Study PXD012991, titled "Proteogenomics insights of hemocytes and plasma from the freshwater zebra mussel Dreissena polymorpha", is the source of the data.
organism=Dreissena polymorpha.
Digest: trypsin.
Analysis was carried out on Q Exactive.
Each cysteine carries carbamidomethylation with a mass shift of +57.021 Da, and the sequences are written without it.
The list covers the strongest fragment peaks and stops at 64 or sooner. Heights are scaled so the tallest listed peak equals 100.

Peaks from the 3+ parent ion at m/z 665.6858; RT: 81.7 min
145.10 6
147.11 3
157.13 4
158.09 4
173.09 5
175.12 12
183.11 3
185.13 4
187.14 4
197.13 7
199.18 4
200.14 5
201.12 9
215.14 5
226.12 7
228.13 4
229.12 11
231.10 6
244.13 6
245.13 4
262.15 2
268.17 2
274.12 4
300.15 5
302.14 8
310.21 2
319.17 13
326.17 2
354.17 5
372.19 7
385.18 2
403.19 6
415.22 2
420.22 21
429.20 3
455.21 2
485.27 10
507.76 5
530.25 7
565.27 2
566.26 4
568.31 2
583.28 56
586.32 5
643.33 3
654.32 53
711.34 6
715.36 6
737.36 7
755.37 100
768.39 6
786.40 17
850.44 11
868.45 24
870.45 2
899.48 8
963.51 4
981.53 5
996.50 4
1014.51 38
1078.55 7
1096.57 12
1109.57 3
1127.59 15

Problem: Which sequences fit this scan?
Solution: {"DKQLTEAIDLLTAYTGSR": "99%"}

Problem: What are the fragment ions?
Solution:
ion	m/z
y7	755.37
y5	583.28
y6	654.32
b9	1014.51
y8	868.45
y4	420.22
b7	786.40
b10	1127.59
y3	319.17
y1	175.12
y10	1096.57
int. ID	229.12
y8-H2O	850.44
b4	485.27
int. ID-CO	201.12
y3-NH3	302.14
b8	899.48
y7-H2O	737.36
b2-H2O	226.12
y10-H2O	1078.55
int. LT-H2O	197.13
b3	372.19
int. TA-CO	145.10
b7-H2O	768.39
b6	715.36
y4-NH3	403.19
int. TE	231.10
b2	244.13
int. AID	300.15
b9²⁺	507.76
y9	981.53
int. LT	215.14
b5	586.32
b3-H2O	354.17
int. TA	173.09
y1-NH3	158.09
y2-NH3	245.13
y9-H2O	963.51
b9-H2O	996.50
int. AI	185.13
int. AI-CO	157.13
y5-NH3	566.26
int. LT-CO	187.14
int. EAID	429.20
b10-H2O	1109.57
y5-H2O	565.27
b5-H2O	568.31
int. LTEA	415.22
y2	262.15

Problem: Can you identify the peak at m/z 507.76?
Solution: The peak at m/z 507.76 comes from b9²⁺, that is, the first 9 residues (DKQLTEAID), charge 2+.